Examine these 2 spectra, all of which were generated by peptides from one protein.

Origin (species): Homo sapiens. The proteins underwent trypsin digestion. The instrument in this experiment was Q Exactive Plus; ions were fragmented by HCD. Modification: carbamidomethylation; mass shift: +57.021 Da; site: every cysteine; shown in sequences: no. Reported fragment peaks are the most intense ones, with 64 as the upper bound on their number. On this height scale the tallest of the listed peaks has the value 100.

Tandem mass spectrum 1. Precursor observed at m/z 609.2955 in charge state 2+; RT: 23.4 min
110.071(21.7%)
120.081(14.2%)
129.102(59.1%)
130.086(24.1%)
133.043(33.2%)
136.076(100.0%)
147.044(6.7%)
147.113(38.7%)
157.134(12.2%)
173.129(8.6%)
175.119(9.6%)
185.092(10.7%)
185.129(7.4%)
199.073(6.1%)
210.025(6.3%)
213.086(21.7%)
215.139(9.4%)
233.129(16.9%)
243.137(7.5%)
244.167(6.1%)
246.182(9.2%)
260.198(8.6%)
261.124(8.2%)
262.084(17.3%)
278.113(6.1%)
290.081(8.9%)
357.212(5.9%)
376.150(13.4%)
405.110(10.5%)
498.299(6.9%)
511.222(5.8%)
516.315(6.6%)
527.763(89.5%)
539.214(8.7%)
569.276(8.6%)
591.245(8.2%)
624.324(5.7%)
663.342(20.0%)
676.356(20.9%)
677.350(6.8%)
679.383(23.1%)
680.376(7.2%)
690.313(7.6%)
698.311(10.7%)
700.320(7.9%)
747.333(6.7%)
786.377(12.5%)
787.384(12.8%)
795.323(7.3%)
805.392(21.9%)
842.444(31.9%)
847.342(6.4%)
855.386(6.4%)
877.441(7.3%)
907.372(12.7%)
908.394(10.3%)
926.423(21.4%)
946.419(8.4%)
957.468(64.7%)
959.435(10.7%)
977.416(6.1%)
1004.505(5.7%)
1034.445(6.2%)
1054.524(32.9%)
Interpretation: YPDYYQQIK, probability 0.99
Matched peaks:
- 129.102: y1-H2O
- 130.086: y1-NH3
- 136.076: imm(Y)
- 147.113: y1
- 185.092: int PD-CO
- 213.086: int PD
- 233.129: a2
- 260.198: y2
- 261.124: b2
- 376.150: b3
- 511.222: a4
- 516.315: y4
- 527.763: y8++
- 539.214: b4
- 679.383: y5
- 842.444: y6
- 957.468: y7
- 1054.524: y8

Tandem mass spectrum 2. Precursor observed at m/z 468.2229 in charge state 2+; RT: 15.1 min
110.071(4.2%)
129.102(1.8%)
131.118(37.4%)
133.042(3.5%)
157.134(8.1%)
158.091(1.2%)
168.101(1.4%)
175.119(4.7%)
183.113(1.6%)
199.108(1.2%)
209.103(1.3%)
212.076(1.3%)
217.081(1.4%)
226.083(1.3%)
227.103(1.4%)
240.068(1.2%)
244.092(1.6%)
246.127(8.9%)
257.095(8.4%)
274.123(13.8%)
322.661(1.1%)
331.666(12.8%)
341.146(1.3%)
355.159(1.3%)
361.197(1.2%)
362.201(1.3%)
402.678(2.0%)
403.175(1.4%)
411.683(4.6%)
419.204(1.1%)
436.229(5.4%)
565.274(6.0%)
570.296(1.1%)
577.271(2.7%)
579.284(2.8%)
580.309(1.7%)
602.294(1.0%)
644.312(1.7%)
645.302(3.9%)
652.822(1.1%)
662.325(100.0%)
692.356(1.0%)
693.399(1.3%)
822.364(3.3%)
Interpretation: LCPENFR, probability 0.99
Matched peaks:
- 133.042: imm(C(cam))
- 158.091: y1-NH3
- 175.119: y1
- 199.108: int PE-CO
- 226.083: int EN-H2O
- 227.103: int PE
- 244.092: int EN
- 246.127: a2
- 274.123: b2
- 322.661: y5-H2O++
- 331.666: y5++
- 341.146: int PEN
- 402.678: y6-H2O++
- 403.175: y6-NH3++
- 411.683: y6++
- 419.204: y3-NH3
- 436.229: y3
- 565.274: y4
- 644.312: y5-H2O
- 645.302: y5-NH3
- 662.325: y5
- 822.364: y6

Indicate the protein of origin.
Protein polybromo-1 (PBRM1, Q86U86).